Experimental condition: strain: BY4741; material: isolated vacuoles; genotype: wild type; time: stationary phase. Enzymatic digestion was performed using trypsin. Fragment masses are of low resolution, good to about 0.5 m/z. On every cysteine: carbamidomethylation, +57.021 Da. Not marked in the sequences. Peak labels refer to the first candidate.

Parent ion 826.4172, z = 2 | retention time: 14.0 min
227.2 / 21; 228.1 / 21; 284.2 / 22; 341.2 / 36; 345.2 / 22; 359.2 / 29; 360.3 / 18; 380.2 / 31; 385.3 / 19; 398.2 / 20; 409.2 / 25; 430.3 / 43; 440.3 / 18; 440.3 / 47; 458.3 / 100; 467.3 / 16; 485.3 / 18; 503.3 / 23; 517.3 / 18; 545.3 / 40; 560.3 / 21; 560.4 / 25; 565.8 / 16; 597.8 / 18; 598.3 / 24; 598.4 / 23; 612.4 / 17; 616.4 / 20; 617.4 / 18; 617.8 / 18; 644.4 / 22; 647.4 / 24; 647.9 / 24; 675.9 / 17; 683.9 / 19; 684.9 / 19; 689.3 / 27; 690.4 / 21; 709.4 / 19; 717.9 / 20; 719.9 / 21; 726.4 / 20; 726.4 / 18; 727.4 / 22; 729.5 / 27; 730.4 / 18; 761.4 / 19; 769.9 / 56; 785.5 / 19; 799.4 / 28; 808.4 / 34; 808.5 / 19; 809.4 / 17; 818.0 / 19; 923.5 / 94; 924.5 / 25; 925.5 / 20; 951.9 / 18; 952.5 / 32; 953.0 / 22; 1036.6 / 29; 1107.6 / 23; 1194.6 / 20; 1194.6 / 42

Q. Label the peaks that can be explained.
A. 228.1 (y2-H2O); 284.2 (b3-H2O); 341.2 (b4-H2O or y3-H2O); 359.2 (b4 or y3); 430.3 (a5); 440.3 (b5-H2O); 458.3 (b5); 517.3 (a6); 545.3 (b6); 560.4 (y5); 597.8 (y11++); 598.3 (b7-H2O); 616.4 (b7); 647.4 (y12++); 675.9 (y13++); 726.4 (y14++); 729.5 (b8); 769.9 (y15++); 808.4 (y7); 923.5 (y8); 924.5 (y8 M+1); 1036.6 (y9); 1107.6 (y10); 1194.6 (y11)

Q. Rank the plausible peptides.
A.
1. ISTGVSAIDTM(+15.99)NSIAR [firm, 99%]